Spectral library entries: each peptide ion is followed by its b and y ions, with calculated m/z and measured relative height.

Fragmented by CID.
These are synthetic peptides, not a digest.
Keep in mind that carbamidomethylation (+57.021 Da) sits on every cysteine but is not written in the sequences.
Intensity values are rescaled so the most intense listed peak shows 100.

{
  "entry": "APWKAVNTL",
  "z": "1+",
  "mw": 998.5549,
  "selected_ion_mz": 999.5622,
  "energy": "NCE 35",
  "data": {"355.176": [9.0, "b3"],"483.271": [26.0, "b4"],"554.309": [31.0, "b5"],"645.393": [40.0, "y6"],"653.377": [100.0, "b6"],"767.420": [61.0, "b7"],"831.472": [29.0, "y7"],"868.468": [100.0, "b8"],"928.525": [7.0, "y8"]}
}

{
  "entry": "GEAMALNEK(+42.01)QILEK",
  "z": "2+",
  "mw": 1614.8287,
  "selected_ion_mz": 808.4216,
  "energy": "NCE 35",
  "data": {"258.108": [11.0, "b3"],"276.155": [11.0, "y2"],"389.239": [35.0, "y3"],"460.186": [10.0, "b5"],"502.324": [25.0, "y4"],"573.270": [21.0, "b6"],"578.832": [2.0, "y9++"],"614.351": [4.0, "y10++"],"630.382": [28.0, "y5"],"670.848": [13.0, "b12++"],"679.871": [18.0, "y11++"],"687.313": [5.0, "b7"],"715.390": [18.0, "y12++"],"735.369": [2.0, "b13++"],"779.911": [4.0, "y13++"],"800.488": [34.0, "y6"],"816.356": [3.0, "b8"],"929.530": [34.0, "y7"],"986.461": [14.0, "b9"],"1043.573": [100.0, "y8"],"1114.520": [15.0, "b10"],"1156.657": [51.0, "y9"],"1227.694": [71.0, "y10"],"1340.688": [28.0, "b12"],"1358.735": [3.0, "y11"],"1469.730": [22.0, "b13"]}
}

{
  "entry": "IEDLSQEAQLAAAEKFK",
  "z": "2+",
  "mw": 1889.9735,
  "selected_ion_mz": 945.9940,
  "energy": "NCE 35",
  "data": {"294.181": [12.0, "y2"],"358.161": [24.0, "b3"],"422.276": [20.0, "y3"],"439.261": [2.0, "y8++"],"471.245": [8.0, "b4"],"538.809": [3.0, "y10++"],"551.319": [23.0, "y4"],"558.277": [4.0, "b5"],"603.330": [3.0, "y11++"],"622.356": [50.0, "y5"],"667.359": [15.0, "y12++"],"686.336": [11.0, "b6"],"693.393": [75.0, "y6"],"710.875": [36.0, "y13++"],"764.430": [89.0, "y7"],"767.417": [87.0, "y14++"],"799.407": [7.0, "b15++"],"815.378": [21.0, "b7"],"824.931": [94.0, "y15++"],"872.941": [3.0, "b16++"],"877.514": [69.0, "y8"],"886.415": [13.0, "b8"],"889.452": [20.0, "y16++"],"1005.573": [45.0, "y9"],"1014.474": [21.0, "b9"],"1076.610": [100.0, "y10"],"1127.558": [25.0, "b10"],"1198.595": [20.0, "b11"],"1205.652": [80.0, "y11"],"1269.632": [13.0, "b12"],"1333.711": [38.0, "y12"],"1340.669": [11.0, "b13"],"1420.743": [65.0, "y13"],"1469.712": [12.0, "b14"],"1533.827": [3.0, "y14"],"1597.807": [4.0, "b15"],"1648.854": [6.0, "y15"],"1744.875": [9.0, "b16"]}
}

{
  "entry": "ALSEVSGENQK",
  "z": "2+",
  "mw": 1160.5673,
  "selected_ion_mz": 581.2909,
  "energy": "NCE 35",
  "data": {"185.128": [6.1, "b2"],"272.160": [5.1, "b3"],"275.171": [2.0, "y2"],"389.214": [27.3, "y3"],"401.203": [9.1, "b4"],"489.230": [45.5, "y9++"],"500.271": [39.4, "b5"],"518.257": [7.1, "y4"],"545.772": [4.0, "y10++"],"575.278": [39.4, "y5"],"644.325": [6.1, "b7"],"662.310": [100.0, "y6"],"761.379": [35.4, "y7"],"773.368": [19.2, "b8"],"887.411": [3.0, "b9"],"890.421": [11.1, "y8"],"977.453": [48.5, "y9"],"1015.469": [7.1, "b10"]}
}

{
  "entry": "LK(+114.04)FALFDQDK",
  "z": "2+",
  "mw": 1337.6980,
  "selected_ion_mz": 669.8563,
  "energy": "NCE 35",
  "data": {"262.140": [2.0, "y2"],"356.229": [17.0, "b2"],"390.198": [8.0, "y3"],"417.747": [3.0, "b6++"],"503.298": [19.0, "b3"],"505.225": [15.0, "y4"],"574.335": [10.0, "b4"],"613.314": [26.0, "y9++"],"652.294": [28.0, "y5"],"687.419": [11.0, "b5"],"765.378": [19.0, "y6"],"834.487": [10.0, "b6"],"836.415": [28.0, "y7"],"949.514": [9.0, "b7"],"983.483": [100.0, "y8"],"1077.573": [2.0, "b8"],"1192.600": [3.0, "b9"]}
}

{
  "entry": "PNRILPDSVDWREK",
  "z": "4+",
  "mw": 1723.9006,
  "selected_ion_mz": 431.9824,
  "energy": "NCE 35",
  "data": {"147.113": [3.0, "y1"],"184.606": [1.0, "b3++"],"241.148": [6.0, "b4++"],"297.690": [25.0, "b5++"],"309.672": [100.0, "y4++"],"346.216": [3.0, "b6++"],"367.185": [3.0, "y5++"],"368.204": [6.0, "b3"],"377.852": [31.0, "y9+++"],"403.730": [12.0, "b7++"],"415.547": [3.0, "y10+++"],"416.719": [2.0, "y6++"],"447.246": [5.0, "b8++"],"453.242": [2.0, "y11+++"],"460.235": [21.0, "y7++"],"481.288": [11.0, "b4"],"483.925": [4.0, "b12+++"],"496.780": [4.0, "b9++"],"505.276": [4.0, "y12+++"],"517.749": [7.0, "y8++"],"526.939": [11.0, "b13+++"],"543.290": [25.0, "y13+++"],"554.293": [51.0, "b10++"],"566.275": [83.0, "y9++"],"594.372": [31.0, "b5"],"618.336": [6.0, "y4"],"622.817": [3.0, "y10++"],"733.363": [5.0, "y5"],"806.452": [2.0, "b7"],"919.463": [1.0, "y7"]}
}

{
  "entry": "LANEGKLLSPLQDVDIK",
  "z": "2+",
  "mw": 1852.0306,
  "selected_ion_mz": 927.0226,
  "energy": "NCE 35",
  "data": {"375.224": [7.0, "y3"],"428.214": [2.0, "b4"],"464.261": [1.0, "y8++"],"474.292": [8.0, "y4"],"507.777": [3.0, "y9++"],"512.295": [2.0, "b10++"],"564.319": [1.0, "y10++"],"568.837": [3.0, "b11++"],"589.319": [10.0, "y5"],"613.330": [24.0, "b6"],"620.861": [2.0, "y11++"],"632.867": [3.0, "b12++"],"684.909": [8.0, "y12++"],"690.380": [3.0, "b13++"],"713.419": [3.0, "y13++"],"717.378": [6.0, "y6"],"726.414": [31.0, "b7"],"739.914": [3.0, "b14++"],"777.940": [3.0, "y14++"],"797.428": [5.0, "b15++"],"830.462": [5.0, "y7"],"834.962": [15.0, "y15++"],"839.499": [63.0, "b8"],"853.970": [6.0, "b16++"],"870.481": [16.0, "y16++"],"1014.547": [100.0, "y9"],"1023.583": [2.0, "b10"],"1127.631": [46.0, "y10"],"1136.667": [4.0, "b11"],"1240.715": [33.0, "y11"],"1264.726": [7.0, "b12"],"1379.753": [8.0, "b13"],"1478.821": [9.0, "b14"],"1593.848": [17.0, "b15"],"1706.932": [6.0, "b16"]}
}

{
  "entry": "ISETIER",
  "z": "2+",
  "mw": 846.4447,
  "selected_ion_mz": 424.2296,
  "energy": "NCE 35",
  "data": {"175.119": [9.0, "y1"],"201.123": [40.0, "b2"],"304.162": [15.0, "y2"],"324.172": [3.0, "y5++"],"330.166": [4.0, "b3"],"367.688": [2.0, "y6++"],"417.246": [16.0, "y3"],"431.214": [3.0, "b4"],"518.293": [40.0, "y4"],"544.298": [4.0, "b5"],"647.336": [100.0, "y5"],"673.340": [2.0, "b6"],"734.368": [56.0, "y6"]}
}

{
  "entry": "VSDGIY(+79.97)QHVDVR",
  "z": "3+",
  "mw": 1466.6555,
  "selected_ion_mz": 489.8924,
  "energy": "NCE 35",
  "data": {"175.119": [4.0, "y1"],"187.108": [11.0, "b2"],"244.645": [4.0, "y4++"],"274.187": [46.0, "y2"],"302.135": [4.0, "b3"],"313.174": [1.0, "y5++"],"359.156": [3.0, "b4"],"377.204": [3.0, "y6++"],"389.214": [4.0, "y3"],"472.240": [45.0, "b5"],"498.719": [14.0, "y7++"],"540.232": [2.0, "b9++"],"555.261": [8.0, "y8++"],"583.771": [57.0, "y9++"],"597.745": [50.0, "b10++"],"625.342": [3.0, "y5"],"641.285": [94.0, "y10++"],"647.279": [1.0, "b11++"],"684.801": [100.0, "y11++"],"753.400": [1.0, "y6"],"996.430": [1.0, "y7"]}
}